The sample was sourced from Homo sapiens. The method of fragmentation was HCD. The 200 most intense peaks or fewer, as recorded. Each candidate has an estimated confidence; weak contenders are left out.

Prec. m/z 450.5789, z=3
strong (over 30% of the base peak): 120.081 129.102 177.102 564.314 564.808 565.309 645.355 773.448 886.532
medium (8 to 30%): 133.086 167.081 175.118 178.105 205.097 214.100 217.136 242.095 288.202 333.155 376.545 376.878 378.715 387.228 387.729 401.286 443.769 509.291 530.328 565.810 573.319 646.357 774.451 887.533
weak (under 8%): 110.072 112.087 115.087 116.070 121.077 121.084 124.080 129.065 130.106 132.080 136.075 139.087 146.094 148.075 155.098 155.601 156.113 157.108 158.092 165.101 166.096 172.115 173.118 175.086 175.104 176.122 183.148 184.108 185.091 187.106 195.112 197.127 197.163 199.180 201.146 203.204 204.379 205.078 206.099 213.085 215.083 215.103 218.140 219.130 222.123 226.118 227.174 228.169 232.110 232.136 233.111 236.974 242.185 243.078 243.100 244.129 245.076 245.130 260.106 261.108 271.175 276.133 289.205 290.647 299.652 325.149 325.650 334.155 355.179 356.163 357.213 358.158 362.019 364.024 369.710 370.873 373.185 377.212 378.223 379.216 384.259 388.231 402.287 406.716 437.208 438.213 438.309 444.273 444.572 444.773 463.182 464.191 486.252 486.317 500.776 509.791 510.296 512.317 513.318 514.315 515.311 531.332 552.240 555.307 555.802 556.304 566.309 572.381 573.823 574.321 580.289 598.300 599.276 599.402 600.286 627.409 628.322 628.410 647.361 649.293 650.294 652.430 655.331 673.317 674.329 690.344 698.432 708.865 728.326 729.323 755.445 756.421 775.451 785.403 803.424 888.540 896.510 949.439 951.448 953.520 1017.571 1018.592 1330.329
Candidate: GFQMIKDELLR
Confidence: confident
Mods: none | Monoisotopic mass: 1348.7173 Da | Precursor mass error: -1.8 ppm | Intensity explained: 79% | From protein: 5'-nucleotidase (NT5E, P21589) | Protein positions: 507-517
Identified fragments: 175.118 = y1 +R | 288.202 = y2 +L | 401.286 = y3 +L | 201.146 = y3++ | 530.328 = y4 +E | 645.355 = y5 +D | 773.448 = y6 +K | 387.228 = y6++ | 886.532 = y7 +I | 443.769 = y7++ | 1017.571 = y8 +M | 509.291 = y8++ | 573.319 = y9++ +Q | 205.097 = b2 +GF | 333.155 = b3 +Q | 949.439 = b8 | 157.108 = y1-H2O | 158.092 = y1-NH3 | 271.175 = y2-NH3 | 384.259 = y3-NH3 | 512.317 = y4-H2O | 628.322 = y5-NH3 | 755.445 = y6-H2O | 756.421 = y6-NH3 | 378.223 = y6-H2O++ | 378.715 = y6-NH3++ | 500.776 = y8-NH3++ | 564.314 = y9-H2O++ | 564.808 = y9-NH3++ | 177.102 = a2 | 444.572 = parent-H2O+++ | 199.180 = int LL-CO | 217.136 = int MI-CO | 227.174 = int LL | 232.110 = int QM-CO | 242.185 = int IK | 244.129 = int KD | 245.076 = int DE | 245.130 = int MI | 260.106 = int QM | 276.133 = int FQ | 357.213 = int IKD | 358.158 = int DEL | 486.252 = int IKDE | 112.087 = R-NH3 immonium | 120.081 = F immonium | 121.084 = F immonium isotope | 176.122 = y1 isotope | 178.105 = a2 isotope | 206.099 = b2 isotope | 218.140 = int MI-CO isotope | 233.111 = int QM-CO isotope | 261.108 = int QM isotope | 289.205 = y2 isotope | 334.155 = b3 isotope | 379.216 = y6-NH3++ isotope | 387.729 = y6++ isotope | 388.231 = y6++ 2nd isotope | 402.287 = y3 isotope | 444.273 = y7++ isotope | 444.773 = y7++ 2nd isotope | 509.791 = y8++ isotope | 510.296 = y8++ 2nd isotope | 513.318 = y4-H2O isotope | 531.332 = y4 isotope | 565.309 = y9-NH3++ isotope | 565.810 = y9-NH3++ 2nd isotope | 566.309 = y9-NH3++ 3rd isotope | 573.823 = y9++ isotope | 574.321 = y9++ 2nd isotope | 646.357 = y5 isotope | 647.361 = y5 2nd isotope | 774.451 = y6 isotope | 775.451 = y6 2nd isotope | 887.533 = y7 isotope | 888.540 = y7 2nd isotope